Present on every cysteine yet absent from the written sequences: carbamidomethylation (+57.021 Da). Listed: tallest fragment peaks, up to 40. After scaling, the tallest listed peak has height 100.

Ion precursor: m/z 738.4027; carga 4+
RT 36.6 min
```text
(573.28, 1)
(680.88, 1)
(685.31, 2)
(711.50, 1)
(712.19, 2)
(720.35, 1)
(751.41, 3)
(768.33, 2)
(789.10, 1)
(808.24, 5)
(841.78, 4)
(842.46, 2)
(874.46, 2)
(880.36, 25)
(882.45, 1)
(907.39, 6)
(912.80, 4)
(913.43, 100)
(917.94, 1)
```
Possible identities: {"TIVDTGIGMTKADLINNLGTIAKSGTKAF": 0.45, "TLVDTGIGMTKADLINNLGTIAKSGTKAF": 0.45}
Precursor neutral mass: 2949.582 Da
Ions assigned, taking the likeliest candidate:
  751.41 y22+++
  841.78 y25+++

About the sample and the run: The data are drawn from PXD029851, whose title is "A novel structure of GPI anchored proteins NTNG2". The sample material stems from Homo sapiens. The study examines which ethanolamine-phosphate on the GPI glycan (on the second or third mannose) bridges the GPI-anchored protein NTNG2. HA-tagged NTNG2 expressed in Expi293F cells was released by PI-PLC, purified, and its C-terminal GPI-linked peptide was characterised by LC-MS/MS. A single run is deposited. Recorded for this sample: strain: Expi293F; material: purified protein from PI-PLC-released cell supernatant; genotype: transient expression of HA-NTNG2; extract: HA affinity purification, in-gel chymotrypsin digest. Peptides were generated by digestion with chymotrypsin. For these measurements the instrument was LTQ Orbitrap Velos. Fragment m/z values are accurate only to about 0.5.